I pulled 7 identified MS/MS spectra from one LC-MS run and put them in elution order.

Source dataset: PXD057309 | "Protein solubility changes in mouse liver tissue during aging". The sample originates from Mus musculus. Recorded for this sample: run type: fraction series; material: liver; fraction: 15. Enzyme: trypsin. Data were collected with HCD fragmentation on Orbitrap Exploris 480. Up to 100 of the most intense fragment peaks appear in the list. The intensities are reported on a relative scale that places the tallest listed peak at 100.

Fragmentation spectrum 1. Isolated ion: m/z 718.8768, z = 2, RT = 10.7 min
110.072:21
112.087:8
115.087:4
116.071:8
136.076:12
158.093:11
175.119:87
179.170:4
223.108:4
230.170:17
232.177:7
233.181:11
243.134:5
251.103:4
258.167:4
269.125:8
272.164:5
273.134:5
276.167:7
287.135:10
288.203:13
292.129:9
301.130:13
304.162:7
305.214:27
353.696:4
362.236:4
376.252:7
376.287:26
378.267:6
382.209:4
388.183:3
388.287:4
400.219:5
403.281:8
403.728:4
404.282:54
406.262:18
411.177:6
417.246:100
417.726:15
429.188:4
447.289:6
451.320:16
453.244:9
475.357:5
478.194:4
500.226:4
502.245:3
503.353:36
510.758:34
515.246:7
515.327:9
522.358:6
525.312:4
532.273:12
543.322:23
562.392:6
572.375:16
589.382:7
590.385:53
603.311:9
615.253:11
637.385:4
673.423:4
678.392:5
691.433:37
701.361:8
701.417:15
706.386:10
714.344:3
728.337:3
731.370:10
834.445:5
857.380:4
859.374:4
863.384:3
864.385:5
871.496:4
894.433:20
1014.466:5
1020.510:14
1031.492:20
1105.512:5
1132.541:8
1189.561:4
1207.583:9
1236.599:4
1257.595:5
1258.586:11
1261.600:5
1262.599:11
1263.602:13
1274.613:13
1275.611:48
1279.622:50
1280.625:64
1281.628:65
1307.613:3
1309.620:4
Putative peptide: [TMTpro]-THYQADIER, probability 0.99
Theoretical neutral mass: 1435.7380 Da
Precursor error: +0.7 ppm
Protein: Fatty acid CoA ligase Acsl3 (Acsl3, Q9CZW4)
Interpreted peaks: 110.072 [imm. H] | 112.087 [imm. R-17] | 136.076 [imm. Y] | 158.093 [y1-17] | 175.119 [y1] | 287.135 [y2-17] | 304.162 [y2] | 305.214 [tag ion] | 378.267 [a1] | 400.219 [y3-17] | 406.262 [b1] | 417.246 [y3] | 417.726 [b4^2] | 429.188 [internal HYQ] | 453.244 [b5^2] | 478.194 [internal YQAD] | 500.226 [internal HYQA] | 502.245 [b6-17^2] | 510.758 [b6^2] | 515.246 [y4-17] | 515.327 [a2] | 525.312 [b2-18] | 532.273 [y4] | 543.322 [b2] | 603.311 [y5] | 678.392 [a3] | 706.386 [b3] | 714.344 [y6-17] | 731.370 [y6] | 834.445 [b4] | 894.433 [y7] | 1014.466 [y8-17] | 1020.510 [b6] | 1031.492 [y8]

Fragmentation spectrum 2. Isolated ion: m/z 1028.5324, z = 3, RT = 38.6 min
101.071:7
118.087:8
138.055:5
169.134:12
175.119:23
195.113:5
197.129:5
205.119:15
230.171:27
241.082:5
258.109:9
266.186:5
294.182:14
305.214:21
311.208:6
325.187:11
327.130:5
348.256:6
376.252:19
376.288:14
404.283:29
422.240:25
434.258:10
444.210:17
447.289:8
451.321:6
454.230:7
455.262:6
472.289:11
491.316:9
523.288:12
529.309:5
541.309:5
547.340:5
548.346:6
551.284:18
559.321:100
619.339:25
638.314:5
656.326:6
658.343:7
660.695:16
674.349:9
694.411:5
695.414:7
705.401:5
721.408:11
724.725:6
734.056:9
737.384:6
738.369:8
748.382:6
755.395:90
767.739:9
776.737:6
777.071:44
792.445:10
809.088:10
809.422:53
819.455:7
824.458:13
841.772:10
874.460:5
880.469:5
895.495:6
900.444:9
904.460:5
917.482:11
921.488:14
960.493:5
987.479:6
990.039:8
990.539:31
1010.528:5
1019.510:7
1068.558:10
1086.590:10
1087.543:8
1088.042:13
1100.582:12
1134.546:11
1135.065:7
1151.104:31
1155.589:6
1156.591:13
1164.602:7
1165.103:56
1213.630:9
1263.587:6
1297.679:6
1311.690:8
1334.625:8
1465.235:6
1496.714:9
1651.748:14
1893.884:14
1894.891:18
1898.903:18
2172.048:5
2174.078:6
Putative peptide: [TMTpro]-AAGDETGAK[TMTpro]VERADGYEPPVQESV, probability 0.99
Theoretical neutral mass: 3082.5704 Da
Precursor error: +1.6 ppm
Interpreted peaks: 101.071 [imm. Q] | 118.087 [y1] | 205.119 [y2] | 294.182 [internal PPV] | 305.214 [tag ion] | 325.187 [internal PVQ] | 348.256 [a1] | 376.252 [b1] | 422.240 [internal PPVQ] | 444.210 [y4-18] | 447.289 [b2] | 454.230 [internal PVQE] | 551.284 [internal PPVQE] | 619.339 [b4] | 638.314 [internal PPVQES] | 658.343 [y6] | 705.401 [b9^2] | 737.384 [y7-18] | 738.369 [y7-17] | 748.382 [b5] | 755.395 [y7] | 819.455 [b11^2] | 990.539 [b14^2] | 1010.528 [b15-17^2] | 1100.582 [b16^2] | 1156.591 [b17-17^2] | 1165.103 [b17^2] | 1213.630 [b18^2] | 1311.690 [b20^2]

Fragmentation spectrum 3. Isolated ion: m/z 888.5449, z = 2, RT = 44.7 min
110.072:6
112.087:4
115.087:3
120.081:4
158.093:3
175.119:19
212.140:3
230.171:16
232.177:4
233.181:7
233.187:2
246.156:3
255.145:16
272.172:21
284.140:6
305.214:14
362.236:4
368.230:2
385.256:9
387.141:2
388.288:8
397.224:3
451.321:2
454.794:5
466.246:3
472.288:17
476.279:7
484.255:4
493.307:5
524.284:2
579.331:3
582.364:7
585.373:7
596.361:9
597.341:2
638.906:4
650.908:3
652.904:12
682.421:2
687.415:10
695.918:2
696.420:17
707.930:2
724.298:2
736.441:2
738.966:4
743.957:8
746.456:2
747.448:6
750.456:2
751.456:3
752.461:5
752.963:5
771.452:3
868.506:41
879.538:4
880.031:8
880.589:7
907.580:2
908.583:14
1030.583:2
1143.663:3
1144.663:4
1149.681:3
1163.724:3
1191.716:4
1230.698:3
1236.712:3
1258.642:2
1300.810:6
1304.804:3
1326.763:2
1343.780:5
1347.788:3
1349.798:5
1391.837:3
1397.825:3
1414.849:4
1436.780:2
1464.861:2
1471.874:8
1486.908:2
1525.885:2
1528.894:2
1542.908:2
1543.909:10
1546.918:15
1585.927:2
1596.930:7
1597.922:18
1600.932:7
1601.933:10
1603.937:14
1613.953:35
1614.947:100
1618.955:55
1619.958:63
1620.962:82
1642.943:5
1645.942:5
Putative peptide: [TMTpro]-GNK[TMTpro]PWISLPR, probability 0.99
Theoretical neutral mass: 1775.0703 Da
Precursor error: +2.8 ppm
Interpreted peaks: 112.087 [imm. R-17] | 158.093 [y1-17] | 175.119 [y1] | 255.145 [y2-17] | 272.172 [y2] | 305.214 [tag ion] | 362.236 [b1] | 368.230 [y3-17] | 385.256 [y3] | 397.224 [internal PWI] | 472.288 [y4] | 476.279 [b2] | 484.255 [internal PWIS] | 585.373 [y5] | 596.361 [b5^2] | 597.341 [internal PWISL] | 650.908 [y8^2] | 652.904 [b6^2] | 687.415 [b7-18^2] | 696.420 [b7^2] | 707.930 [y9^2] | 743.957 [b8-18^2] | 752.963 [b8^2] | 771.452 [y6] | 868.506 [y7] | 879.538 [precursor-18^2] | 880.031 [precursor-17^2] | 880.589 [a3] | 908.583 [b3] | 1163.724 [a5] | 1191.716 [b5] | 1300.810 [y8] | 1304.804 [b6] | 1391.837 [b7] | 1397.825 [y9-17] | 1414.849 [y9] | 1486.908 [b8-18]

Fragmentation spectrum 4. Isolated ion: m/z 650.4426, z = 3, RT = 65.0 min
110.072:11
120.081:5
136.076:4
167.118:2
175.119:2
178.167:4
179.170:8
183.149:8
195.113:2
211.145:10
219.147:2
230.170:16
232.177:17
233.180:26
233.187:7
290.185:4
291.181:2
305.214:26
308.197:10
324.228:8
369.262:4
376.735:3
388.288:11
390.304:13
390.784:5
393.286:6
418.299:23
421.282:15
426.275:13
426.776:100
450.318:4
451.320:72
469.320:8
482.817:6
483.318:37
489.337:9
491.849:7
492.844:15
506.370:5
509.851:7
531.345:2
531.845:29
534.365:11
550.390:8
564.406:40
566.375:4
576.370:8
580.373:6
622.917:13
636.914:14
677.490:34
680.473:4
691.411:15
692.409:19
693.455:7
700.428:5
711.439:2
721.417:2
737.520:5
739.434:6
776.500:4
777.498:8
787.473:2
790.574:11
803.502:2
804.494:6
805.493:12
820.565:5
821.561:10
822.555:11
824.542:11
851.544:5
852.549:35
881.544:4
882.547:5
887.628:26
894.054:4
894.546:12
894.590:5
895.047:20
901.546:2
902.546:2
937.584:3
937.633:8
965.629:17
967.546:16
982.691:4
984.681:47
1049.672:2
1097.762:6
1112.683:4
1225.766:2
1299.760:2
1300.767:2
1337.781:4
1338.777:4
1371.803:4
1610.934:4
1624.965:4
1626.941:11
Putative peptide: [TMTpro]-K[TMTpro]DLPPLLLK[TMTpro], probability 0.99
Theoretical neutral mass: 1948.2907 Da
Precursor error: +7.8 ppm
Protein: RNA cytidine acetyltransferase (Nat10, Q8K224)
Interpreted peaks: 167.118 [internal PP-28] | 183.149 [internal LP-28] | 195.113 [internal PP] | 211.145 [internal LP] | 305.214 [tag ion] | 308.197 [internal LPP] | 324.228 [internal PLL] | 369.262 [b1^2] | 421.282 [internal LPPL] | 426.776 [b2^2] | 451.320 [y1] | 483.318 [b3^2] | 492.844 [y6^2] | 531.845 [b4^2] | 534.365 [internal PPLLL] | 564.406 [y2] | 580.373 [b5^2] | 636.914 [b6^2] | 677.490 [y3] | 693.455 [b7^2] | 737.520 [b1] | 790.574 [y4] | 852.549 [b2] | 887.628 [y5] | 937.633 [a3] | 965.629 [b3] | 984.681 [y6] | 1097.762 [y7]
Apparently also in the isolation window: [TMTpro]-LASYLDK[TMTpro]VK[TMTpro] (3+), giving 489.337 [b2] | 550.390 [y2] | 576.370 [b3] | 739.434 [b4] | 967.546 [b6] | 982.691 [y3]

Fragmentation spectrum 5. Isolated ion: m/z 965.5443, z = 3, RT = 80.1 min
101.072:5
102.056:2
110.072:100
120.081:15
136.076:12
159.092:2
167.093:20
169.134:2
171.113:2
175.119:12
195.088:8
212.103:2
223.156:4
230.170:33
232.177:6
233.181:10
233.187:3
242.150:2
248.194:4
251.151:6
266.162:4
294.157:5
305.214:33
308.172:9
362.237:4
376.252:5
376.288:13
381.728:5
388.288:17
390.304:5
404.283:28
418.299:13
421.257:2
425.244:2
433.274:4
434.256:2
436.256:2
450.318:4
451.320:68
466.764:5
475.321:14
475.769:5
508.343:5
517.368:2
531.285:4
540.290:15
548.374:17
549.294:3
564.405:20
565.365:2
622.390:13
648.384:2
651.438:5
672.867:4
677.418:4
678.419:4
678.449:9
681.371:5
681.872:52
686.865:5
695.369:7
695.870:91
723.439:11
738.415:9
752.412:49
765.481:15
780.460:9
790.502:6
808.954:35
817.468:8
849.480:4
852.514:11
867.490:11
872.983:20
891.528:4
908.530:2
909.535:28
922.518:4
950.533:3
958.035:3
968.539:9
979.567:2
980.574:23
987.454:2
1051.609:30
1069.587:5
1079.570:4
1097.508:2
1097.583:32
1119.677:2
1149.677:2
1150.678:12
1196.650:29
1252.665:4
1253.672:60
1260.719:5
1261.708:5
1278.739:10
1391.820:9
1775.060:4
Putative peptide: [TMTpro]-VAFTGSTEVGHLIQVAAGSSNLK[TMTpro], probability 0.90
Theoretical neutral mass: 2893.6159 Da
Precursor error: -1.7 ppm
Protein: Aldehyde dehydrogenase, mitochondrial (Aldh2, P47738)
Interpreted peaks: 101.072 [imm. Q] | 102.056 [imm. E] | 110.072 [imm. H] | 120.081 [imm. F] | 167.093 [internal GH-28] | 171.113 [internal VA] | 195.088 [internal GH] | 223.156 [internal HL-28] | 242.150 [internal IQ] | 251.151 [internal HL] | 294.157 [internal VGH] | 305.214 [tag ion] | 308.172 [internal GHL] | 376.288 [a1] | 404.283 [b1] | 421.257 [internal GHLI] | 451.320 [y1] | 475.321 [b2] | 564.405 [y2] | 622.390 [b3] | 678.449 [y3] | 686.865 [b11-18^2] | 695.870 [b11^2] | 723.439 [b4] | 752.412 [b12^2] | 765.481 [y4] | 780.460 [b5] | 808.954 [b13^2] | 849.480 [b6-18] | 852.514 [y5] | 867.490 [b6] | 872.983 [b14^2] | 891.528 [y6-18] | 909.535 [y6] | 922.518 [b15^2] | 950.533 [b7-18] | 958.035 [b16^2] | 968.539 [b7] | 980.574 [y7] | 1051.609 [y8] | 1069.587 [a8] | 1079.570 [b8-18] | 1097.583 [b8] | 1150.678 [y9] | 1196.650 [b9] | 1253.672 [b10] | 1260.719 [y10-18] | 1261.708 [y10-17] | 1278.739 [y10] | 1391.820 [y11]

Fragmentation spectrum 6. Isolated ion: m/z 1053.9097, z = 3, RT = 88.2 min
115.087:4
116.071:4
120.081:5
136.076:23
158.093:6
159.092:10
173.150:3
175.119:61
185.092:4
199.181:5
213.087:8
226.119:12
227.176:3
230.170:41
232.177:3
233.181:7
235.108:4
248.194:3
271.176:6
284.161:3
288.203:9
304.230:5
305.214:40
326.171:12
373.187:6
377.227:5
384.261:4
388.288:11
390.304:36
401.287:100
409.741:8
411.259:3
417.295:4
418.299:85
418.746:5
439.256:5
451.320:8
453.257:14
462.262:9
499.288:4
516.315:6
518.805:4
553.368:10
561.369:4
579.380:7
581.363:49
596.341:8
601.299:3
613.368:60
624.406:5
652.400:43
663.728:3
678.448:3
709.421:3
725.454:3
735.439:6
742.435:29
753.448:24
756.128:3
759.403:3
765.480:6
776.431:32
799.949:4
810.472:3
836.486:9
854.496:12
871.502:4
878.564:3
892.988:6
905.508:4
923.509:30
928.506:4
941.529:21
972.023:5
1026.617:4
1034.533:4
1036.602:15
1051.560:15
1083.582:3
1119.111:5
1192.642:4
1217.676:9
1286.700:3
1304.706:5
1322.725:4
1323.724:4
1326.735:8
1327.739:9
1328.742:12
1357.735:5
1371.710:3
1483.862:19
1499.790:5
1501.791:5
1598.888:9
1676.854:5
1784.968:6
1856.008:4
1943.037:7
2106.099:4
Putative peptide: [TMTpro]-LYATTSLYSAWDK[TMTpro]QFYPDLIR, probability 0.99
Theoretical neutral mass: 3158.6938 Da
Precursor error: +4.3 ppm
Protein: Methanethiol oxidase (Selenbp1, P17563)
Interpreted peaks: 120.081 [imm. F] | 136.076 [imm. Y] | 158.093 [y1-17] | 159.092 [imm. W] | 175.119 [y1] | 185.092 [internal PD-28] | 199.181 [internal LI-28] | 213.087 [internal PD] | 227.176 [internal LI] | 235.108 [internal YA] | 271.176 [y2-17] | 288.203 [y2] | 305.214 [tag ion] | 326.171 [internal PDL] | 384.261 [y3-17] | 390.304 [a1] | 401.287 [y3] | 418.299 [b1] | 439.256 [internal PDLI] | 499.288 [y4-17] | 516.315 [y4] | 553.368 [a2] | 561.369 [internal K[TMTpro]Q] | 581.363 [b2] | 596.341 [y5-17] | 613.368 [y5] | 624.406 [a3] | 652.400 [b3] | 725.454 [a4] | 735.439 [b4-18] | 742.435 [y9^2] | 753.448 [b4] | 759.403 [y6-17] | 776.431 [y6] | 799.949 [y10^2] | 836.486 [b5-18] | 854.496 [b5] | 871.502 [internal K[TMTpro]QFY] | 892.988 [y11^2] | 923.509 [y7] | 928.506 [y12^2] | 941.529 [b6] | 972.023 [y13^2] | 1034.533 [y8-17] | 1036.602 [b7-18] | 1051.560 [y8] | 1119.111 [b14^2] | 1192.642 [b15^2] | 1217.676 [b8] | 1286.700 [b9-18] | 1304.706 [b9] | 1357.735 [b10-18] | 1371.710 [y20^2] | 1483.862 [y9] | 1598.888 [y10] | 1676.854 [b12] | 1784.968 [y11] | 1856.008 [y12] | 1943.037 [y13] | 2106.099 [y14]

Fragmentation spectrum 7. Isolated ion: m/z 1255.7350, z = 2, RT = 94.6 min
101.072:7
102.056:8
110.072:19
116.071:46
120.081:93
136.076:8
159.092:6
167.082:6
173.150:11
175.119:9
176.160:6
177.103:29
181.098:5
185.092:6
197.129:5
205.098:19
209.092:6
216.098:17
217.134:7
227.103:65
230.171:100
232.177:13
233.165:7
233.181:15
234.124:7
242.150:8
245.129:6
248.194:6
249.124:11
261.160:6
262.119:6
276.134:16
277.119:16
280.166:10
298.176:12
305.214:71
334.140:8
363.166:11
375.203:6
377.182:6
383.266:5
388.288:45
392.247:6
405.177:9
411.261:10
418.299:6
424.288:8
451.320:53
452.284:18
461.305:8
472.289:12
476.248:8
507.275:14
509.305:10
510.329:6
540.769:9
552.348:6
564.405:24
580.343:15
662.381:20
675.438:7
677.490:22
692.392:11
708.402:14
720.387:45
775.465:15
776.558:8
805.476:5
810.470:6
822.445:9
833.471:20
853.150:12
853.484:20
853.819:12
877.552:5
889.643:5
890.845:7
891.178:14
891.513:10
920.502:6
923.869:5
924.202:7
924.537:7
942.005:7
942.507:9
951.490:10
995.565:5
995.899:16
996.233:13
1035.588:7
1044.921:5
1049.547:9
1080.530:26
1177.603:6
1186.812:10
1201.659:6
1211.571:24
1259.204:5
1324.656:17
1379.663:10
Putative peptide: [TMTpro]-FGAQNEEMLPSILVLLK[TMTpro], probability 0.99
Theoretical neutral mass: 2509.4475 Da
Precursor error: +3.2 ppm
Protein: Coatomer subunit gamma-1 (Copg1, Q9QZE5)
Interpreted peaks: 101.072 [imm. Q] | 102.056 [imm. E] | 120.081 [imm. F] | 280.166 [internal LPS-18] | 298.176 [internal LPS] | 305.214 [tag ion] | 411.261 [internal LPSI] | 424.288 [a1] | 451.320 [y1] | 452.284 [b1] | 509.305 [b2] | 510.329 [internal PSILV] | 552.348 [a3] | 564.405 [y2] | 580.343 [b3] | 677.490 [y3] | 708.402 [b4] | 776.558 [y4] | 822.445 [b5] | 889.643 [y5] | 951.490 [b6] | 1080.530 [b7] | 1186.812 [y8] | 1211.571 [b8] | 1324.656 [b9]